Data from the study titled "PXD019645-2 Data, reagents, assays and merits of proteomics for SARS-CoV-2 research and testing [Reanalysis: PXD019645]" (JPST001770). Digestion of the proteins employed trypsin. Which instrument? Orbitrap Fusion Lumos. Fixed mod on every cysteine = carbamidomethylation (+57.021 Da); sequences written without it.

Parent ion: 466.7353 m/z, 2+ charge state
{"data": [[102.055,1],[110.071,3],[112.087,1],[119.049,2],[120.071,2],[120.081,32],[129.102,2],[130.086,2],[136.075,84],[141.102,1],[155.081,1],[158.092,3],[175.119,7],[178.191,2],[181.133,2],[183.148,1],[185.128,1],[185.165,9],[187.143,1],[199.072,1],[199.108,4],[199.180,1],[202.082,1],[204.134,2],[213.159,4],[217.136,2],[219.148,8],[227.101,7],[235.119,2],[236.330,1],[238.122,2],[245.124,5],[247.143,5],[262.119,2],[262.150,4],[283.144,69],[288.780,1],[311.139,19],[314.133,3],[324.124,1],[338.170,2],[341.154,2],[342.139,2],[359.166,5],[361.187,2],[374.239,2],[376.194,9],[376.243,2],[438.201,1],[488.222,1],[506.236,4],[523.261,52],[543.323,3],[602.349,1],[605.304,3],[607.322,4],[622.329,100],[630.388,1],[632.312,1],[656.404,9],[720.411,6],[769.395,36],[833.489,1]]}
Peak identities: [(175.12, "y1 +R"), (262.15, "y2 +S"), (376.19, "y3 +N"), (523.26, "y4 +F"), (622.33, "y5 +V"), (769.40, "y6 +F"), (311.14, "b2 +YF"), (158.09, "y1-NH3"), (245.12, "y2-NH3"), (359.17, "y3-NH3"), (506.24, "y4-NH3"), (605.30, "y5-NH3"), (283.14, "a2"), (202.08, "int. NS"), (219.15, "int. FV-CO"), (247.14, "int. FV"), (262.12, "int. FN"), (361.19, "int. VFN"), (112.09, "imm R-NH3"), (120.08, "imm F"), (136.08, "imm Y")]
Candidate: YFVFNSR [almost certain, 99%]
Modifications: none
Precursor error: +0.9 ppm
Share of listed intensity explained: 82%
Bond coverage: 6 of 6
Order not fixed by the main ion series: none